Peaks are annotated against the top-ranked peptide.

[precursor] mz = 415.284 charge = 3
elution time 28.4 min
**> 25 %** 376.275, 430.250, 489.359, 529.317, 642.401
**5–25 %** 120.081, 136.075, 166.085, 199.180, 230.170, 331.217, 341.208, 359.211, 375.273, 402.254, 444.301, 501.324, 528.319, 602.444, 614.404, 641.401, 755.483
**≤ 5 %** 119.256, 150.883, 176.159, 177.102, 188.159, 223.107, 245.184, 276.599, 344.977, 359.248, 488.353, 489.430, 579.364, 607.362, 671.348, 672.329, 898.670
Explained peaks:
  376.275 y1 +K[TMT6plex]
  489.359 y2 +L
  245.184 y2 2+
  602.444 y3 +L
  359.211 b1 +[TMT6plex]-E
  430.250 b2 +A
  529.317 b3 +V
  642.401 b4 +L
  755.483 b5 +L
  359.248 y1-NH3
  331.217 a1
  402.254 a2
  501.324 a3
  614.404 a4
  230.170 whole tag
Proposed sequence: [TMT6plex]-EAVLLLK[TMT6plex]
Match confidence: 0.60
Alternative assignments: [TMT6plex]-EAVILLK[TMT6plex] (confidence 0.35)

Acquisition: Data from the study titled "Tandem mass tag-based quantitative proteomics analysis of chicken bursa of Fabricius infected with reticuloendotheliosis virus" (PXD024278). Species of origin: Gallus gallus. The sample: strain: specific-pathogen-free chicken; material: bursa of Fabricius; fraction: 8. Digestion: trypsin. Spectra were acquired by HCD fragmentation; the instrument was Q Exactive Plus.